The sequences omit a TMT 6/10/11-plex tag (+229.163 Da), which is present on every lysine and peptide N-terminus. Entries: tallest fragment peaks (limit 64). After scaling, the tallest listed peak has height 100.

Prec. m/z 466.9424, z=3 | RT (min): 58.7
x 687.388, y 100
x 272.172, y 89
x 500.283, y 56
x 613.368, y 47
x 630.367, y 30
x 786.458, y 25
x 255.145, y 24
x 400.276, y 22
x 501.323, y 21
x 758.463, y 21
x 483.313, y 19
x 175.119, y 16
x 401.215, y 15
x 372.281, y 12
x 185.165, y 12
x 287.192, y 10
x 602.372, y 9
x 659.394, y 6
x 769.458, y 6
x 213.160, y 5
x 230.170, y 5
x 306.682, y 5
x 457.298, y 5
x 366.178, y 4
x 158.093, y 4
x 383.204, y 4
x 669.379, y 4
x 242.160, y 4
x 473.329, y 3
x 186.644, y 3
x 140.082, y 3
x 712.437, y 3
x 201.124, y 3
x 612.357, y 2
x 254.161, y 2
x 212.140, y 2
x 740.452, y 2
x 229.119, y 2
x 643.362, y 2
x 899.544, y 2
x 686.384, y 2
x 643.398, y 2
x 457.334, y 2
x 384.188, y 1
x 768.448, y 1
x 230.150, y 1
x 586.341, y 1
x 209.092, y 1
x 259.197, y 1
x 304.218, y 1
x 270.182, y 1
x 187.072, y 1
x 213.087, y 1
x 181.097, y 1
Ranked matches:
1. GITEGVIVEPR	secure, 99%
PTMs: only the fixed ones | Calculated monoisotopic mass: 1397.8081 Da | Explained intensity: 93% | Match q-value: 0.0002 | From protein: Inosine triphosphate pyrophosphatase (CG8891, Q9VMW7) | Protein positions: 128-138 | Species: Drosophila melanogaster | Measured neutral mass: 1397.805 Da | Order not fixed by the main ion series: none
Fragment annotation: 158.093 y1-NH3, 175.119 y1, 185.165 internal VI-CO, 187.072 internal EG, 201.124 internal VE-CO, 213.160 internal VI, 229.119 internal VE, 230.170 whole tag, 254.161 y2-H2O, 255.145 y2-NH3, 259.197 a1, 270.182 internal GVI, 272.172 y2, 287.192 b1, 372.281 a2, 383.204 y3-H2O, 384.188 y3-NH3, 400.276 b2, 401.215 y3, 473.329 a3, 483.313 b3-H2O, 500.283 y4, 501.323 b3, 602.372 a4, 612.357 b4-H2O, 613.368 y5, 630.367 b4, 659.394 a5, 669.379 b5-H2O, 687.388 b5, 712.437 y6, 758.463 a6, 768.448 b6-H2O, 769.458 y7, 786.458 b6, 899.544 b7

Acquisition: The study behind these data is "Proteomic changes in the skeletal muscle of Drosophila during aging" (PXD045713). The sample analysed here came from Drosophila melanogaster. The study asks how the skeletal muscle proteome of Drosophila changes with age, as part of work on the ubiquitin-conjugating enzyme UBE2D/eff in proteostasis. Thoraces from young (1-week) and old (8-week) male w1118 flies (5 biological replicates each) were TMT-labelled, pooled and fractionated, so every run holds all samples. Digestion enzyme: trypsin. Precursors were fragmented using HCD; instrument: Orbitrap Fusion.